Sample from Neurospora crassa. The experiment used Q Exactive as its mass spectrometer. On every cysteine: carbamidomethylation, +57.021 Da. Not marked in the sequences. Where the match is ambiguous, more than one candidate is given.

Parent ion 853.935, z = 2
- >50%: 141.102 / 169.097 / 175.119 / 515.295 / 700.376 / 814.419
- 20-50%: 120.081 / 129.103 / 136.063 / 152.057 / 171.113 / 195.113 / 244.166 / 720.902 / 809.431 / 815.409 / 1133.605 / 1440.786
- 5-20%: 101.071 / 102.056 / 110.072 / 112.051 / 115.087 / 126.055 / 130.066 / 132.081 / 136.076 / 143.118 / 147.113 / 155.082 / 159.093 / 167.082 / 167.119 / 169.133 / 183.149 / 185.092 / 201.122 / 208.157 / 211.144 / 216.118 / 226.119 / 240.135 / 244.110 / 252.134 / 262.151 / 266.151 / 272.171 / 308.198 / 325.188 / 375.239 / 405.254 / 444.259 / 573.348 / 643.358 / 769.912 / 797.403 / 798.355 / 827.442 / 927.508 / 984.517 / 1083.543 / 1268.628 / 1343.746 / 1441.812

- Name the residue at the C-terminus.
  Arginine, R.

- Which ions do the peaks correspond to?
  Q immonium: 101.071
a2: 141.102
b2: 169.097
y1: 175.119
y2: 262.151
b3: 266.151
internal PPL: 308.198
internal PLN: 325.188
internal PPPL: 405.254
y5: 515.295
y14-H3PO4²⁺: 720.902
y8-H3PO4: 809.431
y11-H3PO4: 1133.605
y13-H3PO4: 1343.746

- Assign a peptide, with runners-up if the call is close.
  APPPLPLNPQS(ph)PGVSR, near certain, 99%

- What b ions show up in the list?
  b2 and b3.

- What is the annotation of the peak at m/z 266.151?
  m/z: 266.151 | Ion: b3 | Description: the first 3 residues (APP), charge 1+

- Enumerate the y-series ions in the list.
  y1, y2 and y5.